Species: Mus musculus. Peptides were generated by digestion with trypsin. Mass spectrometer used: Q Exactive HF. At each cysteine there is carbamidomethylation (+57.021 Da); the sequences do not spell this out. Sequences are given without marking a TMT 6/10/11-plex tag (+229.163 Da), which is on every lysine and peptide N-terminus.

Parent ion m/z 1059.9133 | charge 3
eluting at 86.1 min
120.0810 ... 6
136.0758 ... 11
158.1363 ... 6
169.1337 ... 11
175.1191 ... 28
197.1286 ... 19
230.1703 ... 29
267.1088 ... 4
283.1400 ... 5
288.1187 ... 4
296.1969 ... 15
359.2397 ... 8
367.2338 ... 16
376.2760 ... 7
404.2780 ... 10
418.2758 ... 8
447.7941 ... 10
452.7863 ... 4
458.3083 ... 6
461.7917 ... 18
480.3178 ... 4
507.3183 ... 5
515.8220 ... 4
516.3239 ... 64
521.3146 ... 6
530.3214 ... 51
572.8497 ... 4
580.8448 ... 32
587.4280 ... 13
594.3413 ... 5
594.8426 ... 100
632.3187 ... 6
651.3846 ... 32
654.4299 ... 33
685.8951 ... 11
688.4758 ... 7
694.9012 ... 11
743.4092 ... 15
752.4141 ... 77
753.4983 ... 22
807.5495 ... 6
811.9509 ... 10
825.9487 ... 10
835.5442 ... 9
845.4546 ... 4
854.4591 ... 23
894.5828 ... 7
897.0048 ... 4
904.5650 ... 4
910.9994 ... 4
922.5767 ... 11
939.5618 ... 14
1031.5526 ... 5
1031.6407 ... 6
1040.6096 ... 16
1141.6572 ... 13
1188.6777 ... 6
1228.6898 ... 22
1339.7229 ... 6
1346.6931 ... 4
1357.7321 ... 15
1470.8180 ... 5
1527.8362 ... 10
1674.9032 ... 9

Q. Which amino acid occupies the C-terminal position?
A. Arginine, R.

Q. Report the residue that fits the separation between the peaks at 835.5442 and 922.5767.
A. Here the gap is 87.0325, a match for serine (S) with its residue mass of 87.0320.

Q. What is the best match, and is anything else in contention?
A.
1. KTFSHELSDFGLESTTGEVPVVAIR, 0.99

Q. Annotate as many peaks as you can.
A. 175.1191 = y1 | 359.2397 = y3 | 458.3083 = y4 | 654.4299 = y6 | 753.4983 = y7 | 939.5618 = y9 | 1040.6096 = y10 | 1141.6572 = y11 | 1228.6898 = y12 | 1357.7321 = y13 | 1470.8180 = y14 | 1527.8362 = y15 | 1674.9032 = y16 | 587.4280 = b1 | 688.4758 = b2 | 835.5442 = b3 | 418.2758 = b3^2+ | 922.5767 = b4 | 461.7917 = b4^2+ | 530.3214 = b5^2+ | 1188.6777 = b6 | 594.8426 = b6^2+ | 651.3846 = b7^2+ | 694.9012 = b8^2+ | 752.4141 = b9^2+ | 825.9487 = b10^2+ | 854.4591 = b11^2+ | 910.9994 = b12^2+ | 1339.7229 = y13-H2O | 904.5650 = b4-H2O | 452.7863 = b4-H2O^2+ | 521.3146 = b5-H2O^2+ | 685.8951 = b8-H2O^2+ | 743.4092 = b9-H2O^2+ | 845.4546 = b11-H2O^2+ | 807.5495 = a3 | 894.5828 = a4 | 169.1337 = internal VP-CO | 197.1286 = internal VP | 267.1088 = internal HE | 288.1187 = internal TGE | 296.1969 = internal VPV | 367.2338 = internal PVVA | 480.3178 = internal PVVAI | 120.0810 = imm. F | 230.1703 = tag ion